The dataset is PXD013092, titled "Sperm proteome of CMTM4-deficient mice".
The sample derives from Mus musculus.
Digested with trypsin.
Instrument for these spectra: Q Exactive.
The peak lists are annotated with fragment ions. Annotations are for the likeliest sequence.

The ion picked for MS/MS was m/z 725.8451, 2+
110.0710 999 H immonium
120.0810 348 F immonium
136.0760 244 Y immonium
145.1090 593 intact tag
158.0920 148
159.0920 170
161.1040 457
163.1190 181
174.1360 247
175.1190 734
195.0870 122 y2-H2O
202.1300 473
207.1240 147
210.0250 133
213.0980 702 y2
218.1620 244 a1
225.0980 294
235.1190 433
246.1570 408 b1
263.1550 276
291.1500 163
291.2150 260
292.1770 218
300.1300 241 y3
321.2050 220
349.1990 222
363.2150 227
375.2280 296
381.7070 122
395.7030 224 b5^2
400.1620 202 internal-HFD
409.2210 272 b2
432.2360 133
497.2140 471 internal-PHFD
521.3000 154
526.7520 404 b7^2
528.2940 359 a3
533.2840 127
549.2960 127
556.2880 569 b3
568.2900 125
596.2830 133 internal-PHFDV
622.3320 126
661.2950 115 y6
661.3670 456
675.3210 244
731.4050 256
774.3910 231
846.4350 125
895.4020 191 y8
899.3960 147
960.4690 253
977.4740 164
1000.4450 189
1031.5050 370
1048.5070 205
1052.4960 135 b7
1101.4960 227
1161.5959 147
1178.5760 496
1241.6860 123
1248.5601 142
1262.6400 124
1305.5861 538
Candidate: (itraq4)-TYFPHFDVSHG 99%
Modifications: an iTRAQ 4-plex tag on the N-terminus
Chemical formula: C66[13C]3H91N16[15N]O18
Theoretical neutral mass: 1449.6799 Da
Error: -2.9 ppm
Matched intensity: 40%
Measured neutral mass: 1449.676 Da
Termini: one end was not made by the enzyme